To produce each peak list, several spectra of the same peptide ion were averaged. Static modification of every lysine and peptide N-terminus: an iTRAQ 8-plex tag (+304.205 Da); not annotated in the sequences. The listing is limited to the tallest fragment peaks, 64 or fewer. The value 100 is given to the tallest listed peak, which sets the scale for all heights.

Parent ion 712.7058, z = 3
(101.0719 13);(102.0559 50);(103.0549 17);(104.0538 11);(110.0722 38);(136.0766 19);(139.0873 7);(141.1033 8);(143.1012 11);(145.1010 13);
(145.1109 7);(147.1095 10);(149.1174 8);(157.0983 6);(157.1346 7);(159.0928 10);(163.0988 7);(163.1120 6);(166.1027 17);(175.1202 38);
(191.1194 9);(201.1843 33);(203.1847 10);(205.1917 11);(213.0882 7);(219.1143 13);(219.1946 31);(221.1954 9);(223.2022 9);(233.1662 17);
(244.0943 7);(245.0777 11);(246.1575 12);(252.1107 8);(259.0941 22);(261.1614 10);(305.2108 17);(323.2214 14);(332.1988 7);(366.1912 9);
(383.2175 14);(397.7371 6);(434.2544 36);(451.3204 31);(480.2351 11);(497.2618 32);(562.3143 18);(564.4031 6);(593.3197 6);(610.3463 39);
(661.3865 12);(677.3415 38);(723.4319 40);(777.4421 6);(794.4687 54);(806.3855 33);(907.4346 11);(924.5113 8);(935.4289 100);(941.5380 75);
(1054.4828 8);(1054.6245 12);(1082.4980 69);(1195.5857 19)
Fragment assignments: y1 175.1202, y2 246.1575, y3 383.2175, y4 497.2618, y5 610.3463, y6 723.4319, y7 794.4687, y7++ 397.7371, y8 941.5380, y9 1054.6245, b1 434.2544, b2 562.3143, b3 677.3415, b4 806.3855, b5 935.4289, b6 1082.4980, b7 1195.5857, y3-NH3 366.1912, y4-NH3 480.2351, y5-NH3 593.3197, y7-NH3 777.4421, y8-NH3 924.5113, a5 907.4346, internal FA-CO 191.1194, internal FA 219.1143, internal FI-CO 233.1662, internal QD 244.0943, internal DE 245.0777, internal NH 252.1107, internal EE 259.0941, internal FI 261.1614, internal IFA 332.1988, Q immonium 101.0719, E immonium 102.0559, H immonium 110.0722, intact tag 305.2108
Shortlist:
- EQDEEFIFALLNHAR (prob. 99%)
Matched intensity: 73%
Protein: Oxygen-independent coproporphyrinogen III oxidase (hemN, P32131)
Protein positions: 185-199
Residues the ladder does not order: none

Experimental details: The sample is from Escherichia coli. Ions fragmented via HCD.